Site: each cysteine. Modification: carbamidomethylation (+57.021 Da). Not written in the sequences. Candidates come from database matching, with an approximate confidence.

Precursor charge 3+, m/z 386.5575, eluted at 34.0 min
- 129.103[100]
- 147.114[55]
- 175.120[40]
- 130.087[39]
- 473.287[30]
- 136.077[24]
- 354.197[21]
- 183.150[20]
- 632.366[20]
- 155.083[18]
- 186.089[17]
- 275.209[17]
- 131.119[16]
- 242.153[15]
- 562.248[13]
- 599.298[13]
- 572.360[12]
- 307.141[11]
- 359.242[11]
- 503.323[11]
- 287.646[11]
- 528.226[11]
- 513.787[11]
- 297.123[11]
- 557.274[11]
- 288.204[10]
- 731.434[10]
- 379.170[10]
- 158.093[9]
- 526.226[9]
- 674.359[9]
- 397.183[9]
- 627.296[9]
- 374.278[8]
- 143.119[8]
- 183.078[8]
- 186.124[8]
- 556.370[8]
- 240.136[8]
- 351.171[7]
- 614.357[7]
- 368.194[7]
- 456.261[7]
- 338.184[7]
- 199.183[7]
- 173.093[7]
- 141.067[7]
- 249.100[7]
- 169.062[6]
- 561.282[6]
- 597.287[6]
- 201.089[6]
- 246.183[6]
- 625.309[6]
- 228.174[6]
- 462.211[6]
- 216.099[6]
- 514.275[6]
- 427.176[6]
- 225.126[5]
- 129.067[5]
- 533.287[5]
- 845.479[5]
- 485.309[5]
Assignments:
147.11: y1
275.21: y2
374.28: y3
503.32: y4
632.37: y5
731.43: y6
845.48: y7
242.15: b2
129.10: y1-H2O
130.09: y1-NH3
485.31: y4-H2O
614.36: y5-H2O
513.79: y9-H2O^2+
514.28: y9-NH3^2+
225.13: b2-NH3
Ranking:
- IQANVEEVKK (secure, 99%)
Formula: C50H88N14O17
Error: +4.7 ppm
Explained intensity: 38%
Observed mass: 1156.651 Da
Order not fixed by the main ion series: I1-Q2

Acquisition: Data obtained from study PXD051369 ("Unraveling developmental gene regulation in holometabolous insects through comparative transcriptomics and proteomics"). In terms of species, the sample is from Bombyx mori. Conditions of this sample: material: whole animal; time: egg, freshly laid (white); stage: egg. The digest was prepared with trypsin. Instrument: Orbitrap Exploris 480 (fragmentation by HCD).